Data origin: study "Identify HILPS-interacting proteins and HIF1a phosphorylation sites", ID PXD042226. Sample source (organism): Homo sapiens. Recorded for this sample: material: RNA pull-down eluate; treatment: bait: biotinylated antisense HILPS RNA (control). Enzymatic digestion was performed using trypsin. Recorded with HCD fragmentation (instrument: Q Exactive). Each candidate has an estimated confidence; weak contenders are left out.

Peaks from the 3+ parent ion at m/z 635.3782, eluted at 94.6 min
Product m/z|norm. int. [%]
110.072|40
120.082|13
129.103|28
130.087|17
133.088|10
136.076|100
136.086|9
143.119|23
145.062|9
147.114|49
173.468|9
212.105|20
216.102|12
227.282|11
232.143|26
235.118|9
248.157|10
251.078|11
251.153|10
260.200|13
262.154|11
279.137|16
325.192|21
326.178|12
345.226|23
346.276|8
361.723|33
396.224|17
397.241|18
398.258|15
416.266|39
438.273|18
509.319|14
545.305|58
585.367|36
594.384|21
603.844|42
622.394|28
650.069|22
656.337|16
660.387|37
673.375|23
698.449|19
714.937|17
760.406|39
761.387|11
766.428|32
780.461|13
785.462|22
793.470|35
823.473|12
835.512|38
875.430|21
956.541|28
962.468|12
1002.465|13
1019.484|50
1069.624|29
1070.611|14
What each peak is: 110.07 is Imm-H, 129.10 is y1-H2O, 130.09 is y1-NH3, 136.08 is Imm-Y, 147.11 is y1, 248.16 is b5++, 251.15 is int LH, 260.20 is y2, 325.19 is int PVQ, 361.72 is b7++, 396.22 is int APVQ, 397.24 is b8++, 398.26 is b4, 585.37 is y5, 594.38 is b6, 603.84 is b11++, 660.39 is b12++, 698.45 is y6, 766.43 is b14++, 780.46 is y14-H2O++, 793.47 is b8, 835.51 is y7, 956.54 is b9, 1069.62 is b10
Rank 1: RGLAPVQAYLHIPDIIK 0.99
Monoisotopic mass: 1903.1044 Da
Bond coverage: 12 of 16
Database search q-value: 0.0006
Protein: Pyruvate carboxylase, mitochondrial (PC, P11498)
Taxon: Homo sapiens
Precursor neutral mass: 1903.113 Da
Residues the ladder does not order: R1-A4, P13-D14